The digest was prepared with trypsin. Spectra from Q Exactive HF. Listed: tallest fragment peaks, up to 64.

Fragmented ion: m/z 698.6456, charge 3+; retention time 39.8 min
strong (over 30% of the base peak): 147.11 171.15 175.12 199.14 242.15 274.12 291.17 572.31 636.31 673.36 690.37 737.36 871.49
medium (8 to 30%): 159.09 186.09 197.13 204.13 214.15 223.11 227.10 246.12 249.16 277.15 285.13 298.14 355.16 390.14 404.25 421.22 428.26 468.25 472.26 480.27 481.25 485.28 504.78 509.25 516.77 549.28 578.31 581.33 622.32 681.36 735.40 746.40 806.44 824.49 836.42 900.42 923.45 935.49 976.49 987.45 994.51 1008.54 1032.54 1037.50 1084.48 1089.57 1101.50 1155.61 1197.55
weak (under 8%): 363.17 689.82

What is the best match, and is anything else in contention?
VVSWYDNENSYTSQM(ox)VR
Confidence: secure
Other candidates: nothing close

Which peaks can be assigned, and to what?
m/z 171.15: a2
m/z 737.36: y6
m/z 175.12: y1
m/z 673.36: y6-CH4SO
m/z 199.14: b2
m/z 636.31: y5
m/z 572.31: y5-CH4SO
m/z 159.09: immonium W
m/z 900.42: y7
m/z 549.28: y4
m/z 421.22: y3
m/z 836.42: y7-CH4SO
m/z 1101.50: y9
m/z 923.45: y8-CH4SO
m/z 987.45: y8
m/z 485.28: y4-CH4SO
m/z 1037.50: y9-CH4SO
m/z 1084.48: y9-NH3
m/z 472.26: b4

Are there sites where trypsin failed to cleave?
It has none.

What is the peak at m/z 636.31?
Assignment for m/z 636.31: y5, i.e. the last 5 residues (SQMVR), charge 1+.